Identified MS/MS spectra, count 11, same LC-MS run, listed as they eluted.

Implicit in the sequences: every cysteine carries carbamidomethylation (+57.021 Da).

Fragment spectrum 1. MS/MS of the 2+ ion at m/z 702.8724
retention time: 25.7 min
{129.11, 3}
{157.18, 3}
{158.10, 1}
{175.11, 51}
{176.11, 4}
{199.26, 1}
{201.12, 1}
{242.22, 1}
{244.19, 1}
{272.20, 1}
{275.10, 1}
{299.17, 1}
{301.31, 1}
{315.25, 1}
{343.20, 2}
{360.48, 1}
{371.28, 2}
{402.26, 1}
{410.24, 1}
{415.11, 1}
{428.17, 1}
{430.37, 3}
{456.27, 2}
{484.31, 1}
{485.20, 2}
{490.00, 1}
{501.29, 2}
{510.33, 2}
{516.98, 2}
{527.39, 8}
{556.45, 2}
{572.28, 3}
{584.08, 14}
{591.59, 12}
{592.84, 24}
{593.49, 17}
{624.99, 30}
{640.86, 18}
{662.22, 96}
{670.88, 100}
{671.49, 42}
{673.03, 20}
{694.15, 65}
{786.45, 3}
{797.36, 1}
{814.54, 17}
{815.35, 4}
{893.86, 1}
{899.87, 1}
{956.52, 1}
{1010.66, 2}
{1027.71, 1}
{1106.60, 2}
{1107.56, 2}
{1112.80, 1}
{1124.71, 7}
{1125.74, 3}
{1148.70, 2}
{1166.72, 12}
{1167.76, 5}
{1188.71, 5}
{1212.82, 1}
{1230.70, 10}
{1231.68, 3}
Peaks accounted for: y1 +R (175.11) | y4 +M[Oxidation]LR (591.59) | y11^2 (624.99) | b4 (430.37) | b8 (814.54) | b11 +M[Oxidation]LR (1230.70) | y1-18 (157.18) | a1 (129.11) | a7 (671.49) | a8 (786.45) | precursor-18^2 (694.15) | b8 iso1 (815.35)
Matches: {"RSGEAVVDM[Oxidation]LRR": "99%"}
PTMs: oxidation on M9
Neutral mass: 1403.730 Da

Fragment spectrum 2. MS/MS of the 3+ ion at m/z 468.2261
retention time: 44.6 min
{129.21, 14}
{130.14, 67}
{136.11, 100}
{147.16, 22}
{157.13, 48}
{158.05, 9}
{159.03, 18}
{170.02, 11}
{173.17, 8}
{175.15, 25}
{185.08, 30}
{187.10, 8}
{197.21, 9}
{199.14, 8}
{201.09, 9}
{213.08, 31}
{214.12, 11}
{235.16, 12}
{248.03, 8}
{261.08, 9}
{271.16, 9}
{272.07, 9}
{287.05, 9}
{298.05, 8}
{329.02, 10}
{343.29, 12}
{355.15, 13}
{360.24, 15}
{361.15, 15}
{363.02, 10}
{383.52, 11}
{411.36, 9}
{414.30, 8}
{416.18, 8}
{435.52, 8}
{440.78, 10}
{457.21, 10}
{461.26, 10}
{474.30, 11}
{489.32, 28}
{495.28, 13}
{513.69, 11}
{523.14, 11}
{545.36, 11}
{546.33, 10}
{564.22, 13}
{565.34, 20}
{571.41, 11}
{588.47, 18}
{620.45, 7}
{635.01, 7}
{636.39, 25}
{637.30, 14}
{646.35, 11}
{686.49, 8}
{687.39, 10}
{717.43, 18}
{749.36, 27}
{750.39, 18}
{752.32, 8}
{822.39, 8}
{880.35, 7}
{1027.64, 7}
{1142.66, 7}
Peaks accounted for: y1 +K (147.16) | y4 +GRE (489.32) | y5 +V (588.47) | y6 +E (717.43) | y7 +Y (880.35) | y7^2 (440.78) | y8 +F (1027.64) | y9 +D (1142.66) | b2 +YP (261.08) | b4 +DF (523.14) | b9^2 (564.22) | y1-17 (130.14) | y3-18 (414.30) | a4 (495.28) | imm(Y) (136.11)
Matches: {"YPDFYEVGREK": "98%"}
PTMs: none
Neutral mass: 1401.656 Da

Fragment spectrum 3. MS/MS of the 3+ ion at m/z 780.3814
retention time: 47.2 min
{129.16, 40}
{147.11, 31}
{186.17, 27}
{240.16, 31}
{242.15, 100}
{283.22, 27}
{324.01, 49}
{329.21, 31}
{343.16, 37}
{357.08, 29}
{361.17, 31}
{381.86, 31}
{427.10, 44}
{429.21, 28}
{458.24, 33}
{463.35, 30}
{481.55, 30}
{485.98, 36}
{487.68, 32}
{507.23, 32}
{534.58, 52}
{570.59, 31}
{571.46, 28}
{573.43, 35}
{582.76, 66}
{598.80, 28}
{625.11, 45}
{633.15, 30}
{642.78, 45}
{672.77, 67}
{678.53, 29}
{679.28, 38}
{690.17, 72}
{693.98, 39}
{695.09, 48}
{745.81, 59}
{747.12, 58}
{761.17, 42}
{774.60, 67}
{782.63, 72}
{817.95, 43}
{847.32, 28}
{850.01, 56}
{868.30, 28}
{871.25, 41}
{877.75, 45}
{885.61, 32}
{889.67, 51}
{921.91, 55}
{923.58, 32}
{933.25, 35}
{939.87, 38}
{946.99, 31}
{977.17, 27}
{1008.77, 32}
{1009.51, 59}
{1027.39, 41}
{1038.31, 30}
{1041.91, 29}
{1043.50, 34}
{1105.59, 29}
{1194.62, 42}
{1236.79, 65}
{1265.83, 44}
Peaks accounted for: y1 +K (147.11) | y3 +TL (361.17) | y11^2 (633.15) | y12^2 +N (690.17) | y13^2 +N (747.12) | y15^2 +M[Oxidation]D (877.75) | y16^2 +S (921.91) | b3 +GAL (242.15) | b8 (847.32) | b9^2 +N (481.55) | y9-17 (1105.59) | b2 or y1-18 (129.16) | precursor-18^3 (774.60)
Matches: {"GALQQSM[Oxidation]DNNAAVFRTEETLK": "90%"}
PTMs: oxidation on M7
Neutral mass: 2338.122 Da

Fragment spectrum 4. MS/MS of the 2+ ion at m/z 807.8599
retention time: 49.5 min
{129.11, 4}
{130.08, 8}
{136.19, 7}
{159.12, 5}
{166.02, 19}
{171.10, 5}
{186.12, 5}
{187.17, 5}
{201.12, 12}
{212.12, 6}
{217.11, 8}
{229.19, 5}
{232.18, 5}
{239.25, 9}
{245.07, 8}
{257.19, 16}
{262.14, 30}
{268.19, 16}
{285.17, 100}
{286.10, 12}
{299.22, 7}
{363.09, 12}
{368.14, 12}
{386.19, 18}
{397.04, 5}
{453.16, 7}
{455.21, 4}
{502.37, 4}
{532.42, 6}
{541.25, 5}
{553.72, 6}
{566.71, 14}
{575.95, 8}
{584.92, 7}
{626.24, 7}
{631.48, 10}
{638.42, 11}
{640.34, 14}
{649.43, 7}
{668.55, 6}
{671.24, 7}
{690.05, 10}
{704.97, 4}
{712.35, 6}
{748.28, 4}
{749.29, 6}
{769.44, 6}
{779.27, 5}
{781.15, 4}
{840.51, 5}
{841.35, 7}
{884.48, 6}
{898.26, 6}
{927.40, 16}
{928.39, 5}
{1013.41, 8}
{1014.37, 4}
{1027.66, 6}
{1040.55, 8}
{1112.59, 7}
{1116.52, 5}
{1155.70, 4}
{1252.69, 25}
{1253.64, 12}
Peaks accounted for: y2 +GR (232.18) | y6 (638.42) | y8 +SD (840.51) | y9 +S (927.40) | y10 +I (1040.55) | y11 +D (1155.70) | y12 +P (1252.69) | b2 +M[Oxidation]N (262.14) | b3 +T (363.09) | b2-17 (245.07) | b6-17 (671.24) | y9 iso1 (928.39) | y12 iso1 (1253.64)
Matches: {"M[Oxidation]NTPDISSDAFSTGR": "99%"}
PTMs: oxidation on M1
Neutral mass: 1613.705 Da

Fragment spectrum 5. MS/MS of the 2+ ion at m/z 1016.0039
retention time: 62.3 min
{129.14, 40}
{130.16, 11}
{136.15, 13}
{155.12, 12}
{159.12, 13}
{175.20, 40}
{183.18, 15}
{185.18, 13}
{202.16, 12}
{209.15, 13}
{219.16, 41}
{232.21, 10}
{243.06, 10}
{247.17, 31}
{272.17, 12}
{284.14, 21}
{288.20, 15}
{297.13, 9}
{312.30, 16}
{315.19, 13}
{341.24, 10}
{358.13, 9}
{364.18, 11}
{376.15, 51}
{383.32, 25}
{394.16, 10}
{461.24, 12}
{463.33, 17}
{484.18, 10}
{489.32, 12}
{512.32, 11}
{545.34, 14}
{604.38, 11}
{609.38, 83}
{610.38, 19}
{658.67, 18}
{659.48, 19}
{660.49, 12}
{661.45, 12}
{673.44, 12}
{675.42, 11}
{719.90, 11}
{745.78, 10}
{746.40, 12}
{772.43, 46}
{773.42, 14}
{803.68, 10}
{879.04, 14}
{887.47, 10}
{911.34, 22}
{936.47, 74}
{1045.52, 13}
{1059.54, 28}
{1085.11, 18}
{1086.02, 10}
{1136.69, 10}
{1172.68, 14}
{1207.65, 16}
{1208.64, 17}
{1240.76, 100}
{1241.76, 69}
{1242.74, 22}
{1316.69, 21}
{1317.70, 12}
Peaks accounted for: y3 +HVK (383.32) | y4 +E (512.32) | y5 +P (609.38) | y6 +Y (772.43) | y8 +TW (1059.54) | y9 +I (1172.68) | b2 +M[Oxidation]V (247.17) | b3 +E (376.15) | b4 +L (489.32) | y1-18 (129.14) | b3-18 (358.13) | a2 (219.16) | a4 (461.24) | a9 (1045.52) | imm(Y) (136.15) | imm(W) (159.12) | y5 iso1 (610.38) | y6 iso1 (773.42)
Matches: {"M[Oxidation]VELNQQITWYPEHVK": "99%"}
PTMs: oxidation on M1
Neutral mass: 2029.993 Da

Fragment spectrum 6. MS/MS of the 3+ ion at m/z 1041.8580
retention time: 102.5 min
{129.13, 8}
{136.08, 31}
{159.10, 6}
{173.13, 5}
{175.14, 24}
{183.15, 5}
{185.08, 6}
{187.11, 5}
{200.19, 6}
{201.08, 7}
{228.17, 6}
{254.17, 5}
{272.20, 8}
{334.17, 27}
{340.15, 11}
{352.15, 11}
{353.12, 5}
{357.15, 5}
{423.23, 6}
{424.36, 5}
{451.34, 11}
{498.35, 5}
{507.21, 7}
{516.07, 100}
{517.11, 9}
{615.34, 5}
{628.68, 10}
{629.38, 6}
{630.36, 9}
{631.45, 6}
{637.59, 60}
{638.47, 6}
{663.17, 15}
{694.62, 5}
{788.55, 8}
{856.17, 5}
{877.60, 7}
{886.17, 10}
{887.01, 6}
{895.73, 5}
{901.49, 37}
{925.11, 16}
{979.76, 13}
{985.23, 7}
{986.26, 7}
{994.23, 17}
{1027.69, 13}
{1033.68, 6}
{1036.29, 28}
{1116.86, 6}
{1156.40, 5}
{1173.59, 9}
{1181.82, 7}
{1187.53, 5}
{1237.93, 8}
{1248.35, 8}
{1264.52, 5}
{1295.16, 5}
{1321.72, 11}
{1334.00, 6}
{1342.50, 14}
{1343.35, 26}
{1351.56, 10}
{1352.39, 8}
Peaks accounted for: y1 +R (175.14) | y6 (630.36) | y8 +RD (901.49) | y8^2 (451.34) | y9^2 +E (516.07) | y11^2 +QD (637.59) | y15^2 (886.17) | y17^2 +TD (994.23) | y17^3 (663.17) | y23^2 (1351.56) | y24^3 +A (925.11) | b3 +STY (352.15) | b4 +A (423.23) | y3-18 (357.15) | b3-18 (334.17) | b6-18 (615.34) | b22-18^2 (1295.16) | imm(Y) (136.08)
Matches: {"STYAPLELFDTDRLLDQDERDIAATVR": "90%"}
PTMs: none
Neutral mass: 3122.552 Da

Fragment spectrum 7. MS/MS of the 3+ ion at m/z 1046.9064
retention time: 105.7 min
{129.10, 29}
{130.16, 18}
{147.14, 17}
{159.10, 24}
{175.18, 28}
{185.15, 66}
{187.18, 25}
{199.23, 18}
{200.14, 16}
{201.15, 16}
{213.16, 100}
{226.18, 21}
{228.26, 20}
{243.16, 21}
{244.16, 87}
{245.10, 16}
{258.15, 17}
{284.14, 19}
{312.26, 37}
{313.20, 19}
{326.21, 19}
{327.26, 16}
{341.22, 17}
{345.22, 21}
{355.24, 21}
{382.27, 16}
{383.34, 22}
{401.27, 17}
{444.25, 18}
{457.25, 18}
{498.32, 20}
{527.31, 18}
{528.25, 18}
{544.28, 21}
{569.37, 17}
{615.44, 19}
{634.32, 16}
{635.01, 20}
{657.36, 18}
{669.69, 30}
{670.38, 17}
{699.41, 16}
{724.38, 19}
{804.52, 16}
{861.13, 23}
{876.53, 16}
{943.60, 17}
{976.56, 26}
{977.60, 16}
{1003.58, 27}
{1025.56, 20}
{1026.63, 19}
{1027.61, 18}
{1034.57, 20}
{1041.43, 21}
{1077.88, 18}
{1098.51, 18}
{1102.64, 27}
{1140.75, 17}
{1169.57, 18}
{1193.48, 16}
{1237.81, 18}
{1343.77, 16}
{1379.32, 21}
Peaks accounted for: y1 +K (147.14) | y2 +P (244.16) | y3 +T (345.22) | y6 +AGA (544.28) | y7 +L (657.36) | y8 +F (804.52) | y10 +QA (1003.58) | y11 +V (1102.64) | b2 +IV (213.16) | b3 +V (312.26) | b4 +A (383.34) | b6 +AD (569.37) | b11 (1025.56) | b13^2 +LE (634.32) | b14^2 +A (669.69) | y1-18 (129.10) | y2-18 (226.18) | y6-17 (527.31) | a2 (185.15) | a3 (284.14) | a4 (355.24)
Matches: {"IVVAADADKAALEAAALADEKVQAFLAGATPK": "99%"}
PTMs: none
Neutral mass: 3137.697 Da

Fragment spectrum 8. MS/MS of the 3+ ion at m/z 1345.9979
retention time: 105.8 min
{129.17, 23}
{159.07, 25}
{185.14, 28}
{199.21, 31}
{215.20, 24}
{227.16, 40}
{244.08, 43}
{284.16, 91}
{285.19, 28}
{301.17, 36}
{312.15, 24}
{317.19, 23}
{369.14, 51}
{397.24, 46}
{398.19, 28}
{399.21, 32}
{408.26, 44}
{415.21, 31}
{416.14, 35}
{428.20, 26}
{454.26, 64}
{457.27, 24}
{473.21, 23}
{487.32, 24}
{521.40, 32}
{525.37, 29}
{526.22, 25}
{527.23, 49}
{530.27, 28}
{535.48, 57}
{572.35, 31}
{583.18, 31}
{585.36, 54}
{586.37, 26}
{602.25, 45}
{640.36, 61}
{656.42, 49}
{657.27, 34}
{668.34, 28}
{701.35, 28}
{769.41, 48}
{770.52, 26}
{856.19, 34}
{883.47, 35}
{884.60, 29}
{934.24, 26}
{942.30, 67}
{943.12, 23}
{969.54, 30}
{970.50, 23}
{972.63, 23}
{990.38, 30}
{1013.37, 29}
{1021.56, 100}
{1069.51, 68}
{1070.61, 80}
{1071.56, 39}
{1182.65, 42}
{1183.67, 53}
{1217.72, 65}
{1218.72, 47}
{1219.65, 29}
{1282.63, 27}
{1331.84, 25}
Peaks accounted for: y3 +GLK (317.19) | y3^2 (159.07) | y4 +H (454.26) | y5 +M (585.36) | y6 +A (656.42) | y9 +SLI (969.54) | y10 +T (1070.61) | y11 +F (1217.72) | y13^2 +AL (701.35) | y18^2 (972.63) | b4 (408.26) | b5 +L (521.40) | b6 +M[Oxidation] (668.34) | b8 +TN (883.47) | b10 +DA (1069.51) | b10^2 (535.48) | b11 +I (1182.65) | y1-18 (129.17) | b7 or y7 (769.41) | y5 iso1 (586.37) | y10 iso1 (1071.56) | y11 iso1 (1218.72)
Matches: {"NVGHLM[Oxidation]TNDAIVDADGNEIPEGIQDALFTSLIAMHGLK": "90%"}
PTMs: oxidation on M6
Neutral mass: 4034.972 Da

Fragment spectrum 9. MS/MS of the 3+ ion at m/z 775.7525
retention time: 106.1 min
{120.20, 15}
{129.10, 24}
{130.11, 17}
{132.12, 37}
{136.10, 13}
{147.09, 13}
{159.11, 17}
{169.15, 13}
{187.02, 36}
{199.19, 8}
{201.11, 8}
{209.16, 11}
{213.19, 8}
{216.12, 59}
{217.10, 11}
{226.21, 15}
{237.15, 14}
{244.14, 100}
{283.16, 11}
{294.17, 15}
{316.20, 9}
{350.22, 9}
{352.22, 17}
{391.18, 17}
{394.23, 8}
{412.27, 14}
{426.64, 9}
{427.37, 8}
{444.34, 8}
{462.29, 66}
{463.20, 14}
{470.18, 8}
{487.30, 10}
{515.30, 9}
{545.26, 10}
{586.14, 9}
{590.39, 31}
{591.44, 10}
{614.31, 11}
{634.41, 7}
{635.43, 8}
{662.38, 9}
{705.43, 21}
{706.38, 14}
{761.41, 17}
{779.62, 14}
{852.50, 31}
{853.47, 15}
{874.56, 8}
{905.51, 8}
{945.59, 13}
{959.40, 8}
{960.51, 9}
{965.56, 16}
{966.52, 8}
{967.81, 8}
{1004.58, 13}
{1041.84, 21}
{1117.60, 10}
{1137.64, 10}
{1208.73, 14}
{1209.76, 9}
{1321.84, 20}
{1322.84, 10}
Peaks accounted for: y1 +K (147.09) | y2 +F (294.17) | y4 +PA (462.29) | y5 +K (590.39) | y6 +D (705.43) | y7 +F (852.50) | y8 +L (965.56) | y10 +TA (1137.64) | y11 +A (1208.73) | y12 +L (1321.84) | y14^2 +HV (779.62) | y18^2 (1041.84) | b2 +GW (244.14) | b3 +F (391.18) | b7 (905.51) | b8 +V (1004.58) | b9 +L (1117.60) | y1-18 (129.10) | b2-18 (226.21) | a2 (216.12) | y4-18 or b7-18^2 (444.34) | imm(F) (120.20) | imm(Y) (136.10) | imm(W) (159.11) | y4 iso1 (463.20) | y5 iso1 (591.44) | y7 iso1 (853.47) | y8 iso1 (966.52) | y11 iso1 (1209.76) | y12 iso1 (1322.84)
Matches: {"GWFYTLHVLATALFDKPAFK": "99%"}
PTMs: none
Neutral mass: 2324.236 Da

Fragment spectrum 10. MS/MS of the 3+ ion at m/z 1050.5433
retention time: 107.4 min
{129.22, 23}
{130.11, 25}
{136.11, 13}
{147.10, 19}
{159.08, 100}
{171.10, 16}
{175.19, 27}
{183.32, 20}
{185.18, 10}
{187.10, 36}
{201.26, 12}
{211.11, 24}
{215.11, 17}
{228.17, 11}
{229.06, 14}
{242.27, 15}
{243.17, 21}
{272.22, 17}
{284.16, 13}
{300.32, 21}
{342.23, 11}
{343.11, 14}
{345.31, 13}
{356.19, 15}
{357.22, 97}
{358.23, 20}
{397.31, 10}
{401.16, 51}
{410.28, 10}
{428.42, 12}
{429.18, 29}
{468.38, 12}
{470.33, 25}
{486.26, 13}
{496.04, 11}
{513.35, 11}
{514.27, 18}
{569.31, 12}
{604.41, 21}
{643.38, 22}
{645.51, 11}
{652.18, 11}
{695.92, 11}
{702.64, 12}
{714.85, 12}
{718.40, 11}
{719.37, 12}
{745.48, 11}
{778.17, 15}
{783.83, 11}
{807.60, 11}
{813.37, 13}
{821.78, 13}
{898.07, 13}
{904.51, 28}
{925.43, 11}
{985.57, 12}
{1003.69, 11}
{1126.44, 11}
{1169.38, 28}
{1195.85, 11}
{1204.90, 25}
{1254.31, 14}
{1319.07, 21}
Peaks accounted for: y1 +K (147.10) | y3 +PL (357.22) | y4 +I (470.33) | y21^2 (1169.38) | y22^2 +A (1204.90) | y23^2 +V (1254.31) | b2 +DV (215.11) | b3 +W (401.16) | b4 +L (514.27) | b5 +E (643.38) | b7 +VA (813.37) | y1-17 (130.11) | y2-17 (243.17) | a2 (187.10) | a4 (486.26) | imm(Y) (136.11) | imm(W) (159.08) | y3 iso1 (358.23)
Matches: {"DVWLEVASNTSAWTTRYETGADLLIPLK": "90%"}
PTMs: none
Neutral mass: 3148.608 Da

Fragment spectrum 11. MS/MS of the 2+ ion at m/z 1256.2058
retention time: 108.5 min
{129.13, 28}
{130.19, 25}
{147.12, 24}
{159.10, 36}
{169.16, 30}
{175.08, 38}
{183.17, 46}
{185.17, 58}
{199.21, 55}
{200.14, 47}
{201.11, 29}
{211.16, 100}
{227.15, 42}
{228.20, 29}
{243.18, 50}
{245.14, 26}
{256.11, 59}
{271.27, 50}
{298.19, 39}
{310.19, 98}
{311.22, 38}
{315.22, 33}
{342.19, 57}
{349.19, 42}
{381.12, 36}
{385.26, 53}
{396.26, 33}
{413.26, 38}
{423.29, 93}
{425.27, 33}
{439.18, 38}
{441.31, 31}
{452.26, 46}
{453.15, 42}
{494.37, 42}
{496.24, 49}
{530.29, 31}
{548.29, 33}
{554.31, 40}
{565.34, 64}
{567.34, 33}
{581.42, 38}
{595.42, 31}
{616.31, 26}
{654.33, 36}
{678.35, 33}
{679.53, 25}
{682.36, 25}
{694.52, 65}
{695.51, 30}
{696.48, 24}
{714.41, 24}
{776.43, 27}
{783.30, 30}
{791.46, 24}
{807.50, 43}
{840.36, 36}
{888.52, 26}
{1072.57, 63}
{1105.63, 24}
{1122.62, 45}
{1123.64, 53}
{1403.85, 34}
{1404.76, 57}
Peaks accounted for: y1 +K (147.12) | y7 (888.52) | y9 +PH (1122.62) | y12 +PLA (1403.85) | b3 +AAI (256.11) | b4 +E (385.26) | b6 +PL (595.42) | b7 +V (694.52) | b8 +L (807.50) | y1-18 (129.13) | y2-18 (315.22) | y9-17 (1105.63) | a6 (567.34) | imm(W) (159.10) | b7 iso1 (695.51)
Matches: {"AAIEPLVLMVAPLAPHLAEELWK": "90%"}
PTMs: none
Neutral mass: 2510.397 Da

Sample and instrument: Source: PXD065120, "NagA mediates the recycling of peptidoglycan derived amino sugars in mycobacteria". In terms of species, the sample is from Mycolicibacterium smegmatis. Whole-cell proteomics of Mycobacterium smegmatis wild type and a nagA deletion mutant grown in 7H9 medium to mid-exponential phase. The study asks how loss of the GlcNAc-6-P deacetylase NagA changes cell wall related protein abundance. Sample conditions: material: whole cells; medium: Middlebrook 7H9; time: mid-exponential phase (OD600 0.8); genotype: wild type. Proteins were cut into peptides with trypsin. The instrument in this experiment was Orbitrap Fusion. Fragments were measured at unit resolution, so match them within 0.5 m/z.